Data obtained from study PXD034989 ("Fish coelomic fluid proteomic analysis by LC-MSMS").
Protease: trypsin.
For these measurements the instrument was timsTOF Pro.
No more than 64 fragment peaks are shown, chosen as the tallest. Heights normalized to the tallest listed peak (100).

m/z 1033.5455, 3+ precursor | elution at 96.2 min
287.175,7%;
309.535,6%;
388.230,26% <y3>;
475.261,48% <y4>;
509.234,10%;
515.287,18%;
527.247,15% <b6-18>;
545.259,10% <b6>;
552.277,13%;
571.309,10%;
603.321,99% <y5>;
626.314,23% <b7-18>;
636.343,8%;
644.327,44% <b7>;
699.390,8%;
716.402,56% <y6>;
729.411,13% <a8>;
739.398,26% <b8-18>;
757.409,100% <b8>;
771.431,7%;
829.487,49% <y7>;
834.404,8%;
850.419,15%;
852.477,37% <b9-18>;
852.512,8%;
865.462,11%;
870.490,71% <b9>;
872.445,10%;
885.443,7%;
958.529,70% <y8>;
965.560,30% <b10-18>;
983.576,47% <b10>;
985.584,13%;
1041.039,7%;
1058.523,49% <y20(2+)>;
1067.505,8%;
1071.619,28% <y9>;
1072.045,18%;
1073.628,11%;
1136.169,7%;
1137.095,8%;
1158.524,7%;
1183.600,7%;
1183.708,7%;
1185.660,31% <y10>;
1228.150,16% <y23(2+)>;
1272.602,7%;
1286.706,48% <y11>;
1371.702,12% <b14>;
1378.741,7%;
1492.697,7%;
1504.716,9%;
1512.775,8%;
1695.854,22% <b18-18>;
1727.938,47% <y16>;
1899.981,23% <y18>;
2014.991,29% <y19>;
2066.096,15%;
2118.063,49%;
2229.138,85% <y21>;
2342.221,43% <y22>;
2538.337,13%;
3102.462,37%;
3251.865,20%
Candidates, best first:
  EGSASIVILLTDGDPTSGVTNLELIQSNVR | very high
Modified residues: none; Elemental formula: C132H224N36O49; Precursor mass error: +0.1 ppm; Bond coverage: 17 of 29; Neutral mass: 3097.615 Da; Stretches of unproven order: E1-I6, G13-D14, P15-V19, N28-R30